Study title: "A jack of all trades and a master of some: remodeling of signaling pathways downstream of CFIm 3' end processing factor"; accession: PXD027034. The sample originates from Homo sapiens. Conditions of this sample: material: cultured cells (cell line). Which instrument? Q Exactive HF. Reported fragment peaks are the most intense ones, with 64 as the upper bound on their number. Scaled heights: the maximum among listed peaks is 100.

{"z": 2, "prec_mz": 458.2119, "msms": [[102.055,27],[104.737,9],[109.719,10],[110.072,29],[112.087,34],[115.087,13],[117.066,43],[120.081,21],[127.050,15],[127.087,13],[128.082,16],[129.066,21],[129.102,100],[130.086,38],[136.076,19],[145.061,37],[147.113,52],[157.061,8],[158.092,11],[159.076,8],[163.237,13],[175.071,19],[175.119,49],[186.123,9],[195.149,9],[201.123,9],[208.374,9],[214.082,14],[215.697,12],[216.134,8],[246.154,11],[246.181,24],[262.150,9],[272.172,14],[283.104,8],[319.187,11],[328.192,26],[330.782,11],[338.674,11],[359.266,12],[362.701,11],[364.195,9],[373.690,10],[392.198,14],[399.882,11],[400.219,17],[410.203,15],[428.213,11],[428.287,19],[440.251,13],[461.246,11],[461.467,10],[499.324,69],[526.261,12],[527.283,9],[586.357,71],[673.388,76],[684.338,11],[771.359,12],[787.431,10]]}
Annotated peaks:
129.102: y1-H2O
673.388: y7-H3PO4
586.357: y6-H3PO4
499.324: y5-H3PO4
147.113: y1
117.066: a2
130.086: y1-NH3
145.061: b2
246.181: y2
428.287: y4-H3PO4
175.071: internal-SS
127.050: b2-H2O
214.082: b3-H2O
359.266: y3
771.359: y7
526.261: y4
684.338: y6
157.061: internal-SS-H2O
159.076: internal-SA
Proposed sequence: GSSSAS[+79.9663]IVK (prob. 99%)
Calculated mass: 914.4110 Da
Protein match: Desmoglein-2 (DSG2, Q14126)
Neutral mass: 914.409 Da
Residues whose order the peaks leave open: G1-S2, S4-A5